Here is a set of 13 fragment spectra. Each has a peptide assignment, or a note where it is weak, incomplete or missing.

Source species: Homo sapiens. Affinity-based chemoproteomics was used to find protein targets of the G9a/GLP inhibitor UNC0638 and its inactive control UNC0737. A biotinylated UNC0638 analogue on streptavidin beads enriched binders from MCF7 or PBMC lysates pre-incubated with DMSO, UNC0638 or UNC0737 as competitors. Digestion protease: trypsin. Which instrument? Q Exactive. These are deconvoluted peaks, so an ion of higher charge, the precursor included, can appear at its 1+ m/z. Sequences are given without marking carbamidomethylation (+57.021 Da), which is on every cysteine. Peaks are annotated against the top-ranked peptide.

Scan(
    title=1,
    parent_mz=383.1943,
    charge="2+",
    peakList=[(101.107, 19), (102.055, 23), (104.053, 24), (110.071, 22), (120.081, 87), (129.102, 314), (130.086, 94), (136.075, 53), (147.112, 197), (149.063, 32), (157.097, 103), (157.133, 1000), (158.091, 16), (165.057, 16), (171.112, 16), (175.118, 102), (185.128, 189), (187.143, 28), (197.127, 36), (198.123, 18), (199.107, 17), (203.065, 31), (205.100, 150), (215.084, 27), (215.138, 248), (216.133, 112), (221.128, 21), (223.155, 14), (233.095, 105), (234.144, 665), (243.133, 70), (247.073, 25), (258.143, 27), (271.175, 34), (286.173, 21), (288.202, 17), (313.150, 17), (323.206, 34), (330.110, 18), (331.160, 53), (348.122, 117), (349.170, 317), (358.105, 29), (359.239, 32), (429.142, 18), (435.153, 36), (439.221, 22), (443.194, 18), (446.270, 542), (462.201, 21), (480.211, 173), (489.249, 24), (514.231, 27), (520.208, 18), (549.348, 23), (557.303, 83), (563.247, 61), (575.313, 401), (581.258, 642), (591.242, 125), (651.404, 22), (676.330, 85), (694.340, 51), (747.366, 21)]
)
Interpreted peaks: 147.112 y1+; 234.144 y2+; 349.170 y3+; 480.211 y4+; 581.258 y5+; 694.340 y6+; 185.128 b2+; 286.173 b3+; 129.102 y1-H2O+; 130.086 y1-NH3+; 216.133 y2-H2O+; 331.160 y3-H2O+; 462.201 y4-H2O+; 563.247 y5-H2O+; 676.330 y6-H2O+; 514.231 b5-H2O+; 157.133 a2+; 187.143 int(LT-CO); 197.127 int(LT-H2O); 203.065 int(DS); 205.100 int(TM-CO); 215.084 int(TM-H2O); 215.138 int(LT); 233.095 int(TM); 247.073 int(MD); 330.110 int(TMD-H2O); 348.122 int(TMD); 435.153 int(TMDS); 101.107 K immonium; 104.053 M immonium
Leading candidate: ALTMDSK - confident, 99%
Matched intensity: 70%
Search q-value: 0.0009

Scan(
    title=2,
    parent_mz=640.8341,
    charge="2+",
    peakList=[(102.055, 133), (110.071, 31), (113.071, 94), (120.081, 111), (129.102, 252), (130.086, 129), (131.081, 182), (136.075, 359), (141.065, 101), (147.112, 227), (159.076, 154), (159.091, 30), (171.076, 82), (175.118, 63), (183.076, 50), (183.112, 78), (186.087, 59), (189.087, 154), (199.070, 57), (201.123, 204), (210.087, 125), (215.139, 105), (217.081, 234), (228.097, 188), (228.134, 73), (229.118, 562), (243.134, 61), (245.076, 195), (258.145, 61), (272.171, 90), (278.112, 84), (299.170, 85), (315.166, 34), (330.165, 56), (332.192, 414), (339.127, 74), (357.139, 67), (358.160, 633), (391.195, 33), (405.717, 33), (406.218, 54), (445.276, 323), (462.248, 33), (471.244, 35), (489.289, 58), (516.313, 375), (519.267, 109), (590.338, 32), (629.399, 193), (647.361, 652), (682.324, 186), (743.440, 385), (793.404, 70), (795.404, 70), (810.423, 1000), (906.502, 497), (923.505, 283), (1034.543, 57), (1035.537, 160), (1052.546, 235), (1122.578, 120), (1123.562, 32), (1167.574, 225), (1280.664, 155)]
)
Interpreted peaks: 147.112 y1+; 489.289 y3+; 590.338 y4+; 647.361 y5+; 810.423 y6+; 405.717 y6++; 923.505 y7+; 1052.546 y8+; 1167.574 y9+; 229.118 b2+; 358.160 b3+; 471.244 b4+; 129.102 y1-H2O+; 130.086 y1-NH3+; 1034.543 y8-H2O+; 201.123 a2+; 330.165 a3+; 1280.664 p+; 131.081 int(GT-CO); 141.065 int(GT-H2O); 159.076 int(GT); 215.139 int(EL-CO); 217.081 int(DE-CO); 243.134 int(EL); 245.076 int(DE); 102.055 E immonium; 136.075 Y immonium; 159.091 W immonium
Leading candidate: LDELYGTWRK - confident, 99%
Matched intensity: 58%
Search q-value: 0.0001

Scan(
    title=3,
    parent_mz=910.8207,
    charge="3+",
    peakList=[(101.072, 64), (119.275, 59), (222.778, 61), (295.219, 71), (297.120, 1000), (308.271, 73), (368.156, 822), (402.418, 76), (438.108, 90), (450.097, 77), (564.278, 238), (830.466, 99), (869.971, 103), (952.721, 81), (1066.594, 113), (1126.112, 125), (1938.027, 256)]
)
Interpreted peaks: 830.466 y7+; 1066.594 y9+; 297.120 b3+; 368.156 b4+; 564.278 b6-H2O+; 101.072 Q immonium
Leading candidate: (-17.03)-QGQAITLVTQYDIHLVHAIEEQIK - tentative, 60%

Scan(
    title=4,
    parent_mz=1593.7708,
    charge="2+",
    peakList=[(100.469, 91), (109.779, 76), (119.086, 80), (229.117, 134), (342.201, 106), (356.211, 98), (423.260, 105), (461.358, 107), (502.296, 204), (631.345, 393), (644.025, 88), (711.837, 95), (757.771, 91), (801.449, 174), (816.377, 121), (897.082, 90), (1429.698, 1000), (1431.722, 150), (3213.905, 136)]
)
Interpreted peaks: 502.296 y4+; 801.449 y7+; 229.117 b2+; 342.201 b3+; 816.377 b7+; 423.260 b4-H2O+
Leading candidate: EVLVEDMVSQEEAQGLPSSELDAVENQLK - fairly confident, 90%
Matched intensity: 25%
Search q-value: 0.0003

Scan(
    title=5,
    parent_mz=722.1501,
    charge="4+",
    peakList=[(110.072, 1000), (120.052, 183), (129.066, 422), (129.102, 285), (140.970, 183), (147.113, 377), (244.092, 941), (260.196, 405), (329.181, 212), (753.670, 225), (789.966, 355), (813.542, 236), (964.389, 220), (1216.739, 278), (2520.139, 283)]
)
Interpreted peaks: 147.113 y1+; 260.196 y2+; 813.542 y7+; 789.966 y14++; 129.066 b2+; 244.092 b3+; 129.102 y1-H2O+; 110.072 H immonium
Leading candidate: AGDLITHINGESVLGLVHMDVVELLLK - tentative, 60%

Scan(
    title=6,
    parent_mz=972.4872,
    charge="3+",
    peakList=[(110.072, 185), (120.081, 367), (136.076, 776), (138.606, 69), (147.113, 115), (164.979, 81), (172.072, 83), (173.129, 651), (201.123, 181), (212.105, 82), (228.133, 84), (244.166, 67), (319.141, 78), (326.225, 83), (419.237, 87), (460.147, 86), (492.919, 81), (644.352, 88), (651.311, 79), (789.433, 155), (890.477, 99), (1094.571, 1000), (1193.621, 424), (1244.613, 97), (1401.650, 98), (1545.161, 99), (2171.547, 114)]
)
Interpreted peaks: 147.113 y1+; 789.433 y7+; 890.477 y8+; 1094.571 y10+; 201.123 b2+; 173.129 a2+; 110.072 H immonium; 120.081 F immonium; 136.076 Y immonium
Leading candidate: TVSGYQILHMDSNYLVGFTTGEELLK - tentative, 60%

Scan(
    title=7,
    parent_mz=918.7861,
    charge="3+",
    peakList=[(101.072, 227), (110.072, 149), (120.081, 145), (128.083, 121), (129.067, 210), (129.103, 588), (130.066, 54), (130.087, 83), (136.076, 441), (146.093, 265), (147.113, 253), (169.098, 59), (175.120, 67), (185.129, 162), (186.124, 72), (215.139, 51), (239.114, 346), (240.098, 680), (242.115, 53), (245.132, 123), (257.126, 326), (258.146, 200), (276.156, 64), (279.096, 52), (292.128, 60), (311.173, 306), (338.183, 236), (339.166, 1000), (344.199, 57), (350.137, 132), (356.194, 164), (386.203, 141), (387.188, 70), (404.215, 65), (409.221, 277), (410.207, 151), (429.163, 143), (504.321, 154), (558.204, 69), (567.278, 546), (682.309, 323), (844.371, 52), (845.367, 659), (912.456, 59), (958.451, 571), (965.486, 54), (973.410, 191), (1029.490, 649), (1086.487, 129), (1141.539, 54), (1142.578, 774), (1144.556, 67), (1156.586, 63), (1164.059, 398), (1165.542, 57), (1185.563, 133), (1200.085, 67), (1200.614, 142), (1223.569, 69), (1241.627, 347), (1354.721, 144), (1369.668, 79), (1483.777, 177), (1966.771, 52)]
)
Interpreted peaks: 147.113 y1+; 276.156 y2+; 404.215 y3+; 567.278 y4+; 682.309 y5+; 845.367 y6+; 958.451 y7+; 1029.490 y8+; 1142.578 y9+; 1241.627 y10+; 1354.721 y11+; 1483.777 y12+; 1164.059 y20++; 257.126 b2+; 356.194 b3+; 129.103 y1-H2O+; 130.087 y1-NH3+; 258.146 y2-H2O+; 130.066 y2-NH3++; 386.203 y3-H2O+; 387.188 y3-NH3+; 239.114 b2-H2O+; 240.098 b2-NH3+; 338.183 b3-H2O+; 339.166 b3-NH3+; 409.221 b4-H2O+; 410.207 b4-NH3+; 101.072 a1+; 912.456 p-H2O+++; 169.098 int(AP); 185.129 int(LA); 186.124 int(GK); 279.096 int(YD); 292.128 int(YQ); 429.163 int(PTDD); 558.204 int(PTDDE); 136.076 Y immonium
Leading candidate: QQVAPTDDETGKELVLALYDYQEK picked at isotope +1 - fairly confident, 90%
Matched intensity: 78%

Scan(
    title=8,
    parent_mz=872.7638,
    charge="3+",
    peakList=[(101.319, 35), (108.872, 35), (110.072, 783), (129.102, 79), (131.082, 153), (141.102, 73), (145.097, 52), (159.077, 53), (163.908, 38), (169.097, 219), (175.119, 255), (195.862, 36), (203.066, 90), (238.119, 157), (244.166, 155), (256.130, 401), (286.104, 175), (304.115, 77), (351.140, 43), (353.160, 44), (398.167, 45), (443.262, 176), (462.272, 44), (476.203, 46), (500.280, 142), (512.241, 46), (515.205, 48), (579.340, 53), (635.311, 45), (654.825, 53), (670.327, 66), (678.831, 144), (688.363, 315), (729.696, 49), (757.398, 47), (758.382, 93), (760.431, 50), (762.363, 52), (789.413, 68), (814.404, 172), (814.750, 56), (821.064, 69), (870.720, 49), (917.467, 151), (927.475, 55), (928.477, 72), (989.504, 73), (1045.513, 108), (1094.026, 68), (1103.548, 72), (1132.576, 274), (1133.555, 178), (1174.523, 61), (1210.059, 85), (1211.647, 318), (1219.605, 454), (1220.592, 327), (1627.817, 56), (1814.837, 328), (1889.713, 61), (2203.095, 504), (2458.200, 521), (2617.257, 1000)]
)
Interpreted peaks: 175.119 y1+; 462.272 y4+; 688.363 y6+; 789.413 y7+; 917.467 y8+; 1045.513 y10+; 1132.576 y11+; 1219.605 y12+; 678.831 y13++; 1627.817 y16+; 814.404 y16++; 2203.095 y22+; 2458.200 y25+; 159.077 b2+; 256.130 b3+; 762.363 b8+; 670.327 y13-NH3++; 1220.592 y25-H2O++; 238.119 b3-H2O+; 131.082 a2+; 141.102 int(AP-CO); 169.097 int(AP); 110.072 H immonium
Leading candidate: SAPASPNHAGVLSAHSSGAQTPESLSR - confident, 99%
Matched intensity: 55%
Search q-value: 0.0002

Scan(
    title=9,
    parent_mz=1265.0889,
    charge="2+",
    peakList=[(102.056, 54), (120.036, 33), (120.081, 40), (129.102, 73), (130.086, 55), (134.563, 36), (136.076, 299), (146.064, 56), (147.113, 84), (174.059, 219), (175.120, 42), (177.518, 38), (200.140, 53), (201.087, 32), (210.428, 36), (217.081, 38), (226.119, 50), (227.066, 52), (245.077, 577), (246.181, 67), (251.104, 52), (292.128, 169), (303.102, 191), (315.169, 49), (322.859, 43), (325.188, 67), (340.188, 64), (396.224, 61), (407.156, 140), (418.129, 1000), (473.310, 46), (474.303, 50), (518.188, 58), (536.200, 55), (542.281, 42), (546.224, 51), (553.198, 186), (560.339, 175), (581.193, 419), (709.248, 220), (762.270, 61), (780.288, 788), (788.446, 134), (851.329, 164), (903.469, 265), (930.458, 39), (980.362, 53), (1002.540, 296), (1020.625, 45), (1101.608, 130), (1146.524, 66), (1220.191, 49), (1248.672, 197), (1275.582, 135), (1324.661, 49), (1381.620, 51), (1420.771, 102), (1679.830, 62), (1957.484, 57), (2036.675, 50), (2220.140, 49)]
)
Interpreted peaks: 147.113 y1+; 246.181 y2+; 473.310 y4+; 560.339 y5+; 788.446 y7+; 903.469 y8+; 1002.540 y9+; 1101.608 y10+; 1248.672 y11+; 1420.771 y13+; 174.059 b1+; 303.102 b2+; 418.129 b3+; 581.193 b4+; 709.248 b5+; 780.288 b6+; 851.329 b7+; 980.362 b8+; 129.102 y1-H2O+; 130.086 y1-NH3+; 762.270 b6-H2O+; 146.064 a1+; 553.198 a4+; 201.087 int(AE); 217.081 int(ED-CO); 227.066 int(ED-H2O); 245.077 int(ED); 292.128 int(YQ); 315.169 int(SNI); 407.156 int(DYQ); 536.200 int(EDYQ); 102.056 E immonium; 120.081 F immonium; 136.076 Y immonium
Leading candidate: (+42.01)-MEDYQAAEETAFVVDEVSNIVK - confident, 99%
Matched intensity: 82%
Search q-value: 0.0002

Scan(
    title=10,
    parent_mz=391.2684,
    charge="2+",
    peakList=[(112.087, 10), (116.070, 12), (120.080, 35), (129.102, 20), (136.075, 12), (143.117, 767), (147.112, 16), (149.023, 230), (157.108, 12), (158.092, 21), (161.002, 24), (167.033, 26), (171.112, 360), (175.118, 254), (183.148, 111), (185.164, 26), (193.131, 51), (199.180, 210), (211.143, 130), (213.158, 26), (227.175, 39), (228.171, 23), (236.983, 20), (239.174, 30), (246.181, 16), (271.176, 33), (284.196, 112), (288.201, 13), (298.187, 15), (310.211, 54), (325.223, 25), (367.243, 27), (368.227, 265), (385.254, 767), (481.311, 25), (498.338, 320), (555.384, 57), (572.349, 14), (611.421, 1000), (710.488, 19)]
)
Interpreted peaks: 175.118 y1+; 288.201 y2+; 385.254 y3+; 498.338 y4+; 611.421 y5+; 710.488 y6+; 171.112 b2+; 284.196 b3+; 157.108 y1-H2O+; 158.092 y1-NH3+; 271.176 y2-NH3+; 367.243 y3-H2O+; 368.227 y3-NH3+; 481.311 y4-NH3+; 143.117 a2+; 183.148 int(IP-CO); 185.164 int(VL-CO); 199.180 int(LI-CO); 211.143 int(IP); 213.158 int(VL); 227.175 int(LI); 112.087 R-NH3 immonium
Leading candidate: AVLIPIR - confident, 99%
Matched intensity: 87%
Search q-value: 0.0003

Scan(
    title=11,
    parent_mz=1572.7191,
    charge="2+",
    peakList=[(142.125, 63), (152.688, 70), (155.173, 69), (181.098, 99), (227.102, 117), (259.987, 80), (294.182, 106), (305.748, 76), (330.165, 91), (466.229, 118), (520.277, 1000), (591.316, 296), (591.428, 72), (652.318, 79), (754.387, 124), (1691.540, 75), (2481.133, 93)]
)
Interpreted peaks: 294.182 y2+; 520.277 y4+; 591.316 y5+; 754.387 y6+; 330.165 b3+; 227.102 int(PE); 652.318 int(PIFMY)
Leading candidate: LESPTTPLLDDMDGSQDSPIFMYAPEFK - tentative, 60%

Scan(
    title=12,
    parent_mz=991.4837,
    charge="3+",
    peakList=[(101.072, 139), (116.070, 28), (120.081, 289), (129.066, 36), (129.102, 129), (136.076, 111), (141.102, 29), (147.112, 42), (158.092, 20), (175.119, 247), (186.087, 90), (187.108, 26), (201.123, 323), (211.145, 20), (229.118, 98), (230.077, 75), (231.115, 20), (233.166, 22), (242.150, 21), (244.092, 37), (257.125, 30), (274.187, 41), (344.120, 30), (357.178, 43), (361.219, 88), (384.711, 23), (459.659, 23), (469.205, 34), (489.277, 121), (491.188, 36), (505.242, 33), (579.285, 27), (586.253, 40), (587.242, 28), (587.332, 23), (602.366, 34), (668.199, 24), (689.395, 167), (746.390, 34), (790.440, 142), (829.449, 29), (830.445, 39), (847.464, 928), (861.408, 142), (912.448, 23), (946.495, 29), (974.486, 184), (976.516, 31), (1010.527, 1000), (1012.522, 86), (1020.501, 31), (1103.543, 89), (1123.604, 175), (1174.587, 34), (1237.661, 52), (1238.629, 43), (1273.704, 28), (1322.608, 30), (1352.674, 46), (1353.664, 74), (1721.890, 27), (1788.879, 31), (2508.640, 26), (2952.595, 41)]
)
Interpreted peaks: 175.119 y1+; 274.187 y2+; 361.219 y3+; 489.277 y4+; 602.366 y5+; 689.395 y6+; 790.440 y7+; 847.464 y8+; 1010.527 y9+; 1123.604 y10+; 1237.661 y11+; 1352.674 y12+; 229.118 b2+; 357.178 b3+; 586.253 b5+; 861.408 b7+; 974.486 b8+; 1103.543 b9+; 1174.587 b10+; 158.092 y1-NH3+; 829.449 y8-H2O+; 830.445 y8-NH3+; 579.285 b10-NH3++; 201.123 a2+; 946.495 a8+; 129.066 int(AG); 186.087 int(GQ); 187.108 int(SV); 230.077 int(DN); 242.150 int(IQ); 244.092 int(QD); 257.125 int(AGQ); 344.120 int(NDN); 491.188 int(FNDN); 505.242 int(DNKF); 101.072 Q immonium; 120.081 F immonium; 136.076 Y immonium
Leading candidate: DIQDNKFIEAGQFNDNLYGTSIQSVR - confident, 99%
Matched intensity: 84%
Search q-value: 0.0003

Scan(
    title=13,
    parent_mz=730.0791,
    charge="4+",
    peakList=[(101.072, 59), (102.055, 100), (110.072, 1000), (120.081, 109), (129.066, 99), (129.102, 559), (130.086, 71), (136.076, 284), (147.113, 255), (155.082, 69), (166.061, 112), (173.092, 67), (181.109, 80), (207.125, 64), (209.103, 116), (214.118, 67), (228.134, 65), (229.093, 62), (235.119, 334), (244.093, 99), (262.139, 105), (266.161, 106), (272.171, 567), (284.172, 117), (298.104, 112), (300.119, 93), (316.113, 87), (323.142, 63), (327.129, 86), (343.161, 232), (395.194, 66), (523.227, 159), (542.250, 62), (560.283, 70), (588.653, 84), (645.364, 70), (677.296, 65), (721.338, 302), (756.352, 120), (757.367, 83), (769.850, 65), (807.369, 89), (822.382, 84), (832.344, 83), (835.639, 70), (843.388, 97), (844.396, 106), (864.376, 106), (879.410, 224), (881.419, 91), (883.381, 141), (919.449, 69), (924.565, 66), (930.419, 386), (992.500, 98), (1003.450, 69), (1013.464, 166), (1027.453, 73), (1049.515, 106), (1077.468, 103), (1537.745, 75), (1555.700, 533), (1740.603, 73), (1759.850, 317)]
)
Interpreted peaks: 147.113 y1+; 284.172 y2+; 756.352 y6+; 843.388 y7+; 930.419 y8+; 1077.468 y9+; 807.369 b14++; 864.376 b15++; 129.102 y1-H2O+; 130.086 y1-NH3+; 266.161 y2-H2O+; 262.139 y4-NH3++; 1013.464 y9-CH4SO+; 757.367 y13-H2O++; 523.227 int(EQQH); 101.072 Q immonium; 102.055 E immonium; 110.072 H immonium; 120.081 F immonium; 136.076 Y immonium
Leading candidate: GDPHYSFNHPFSINNLM(+15.99)SSSEQQHK - fairly confident, 90%
Matched intensity: 42%
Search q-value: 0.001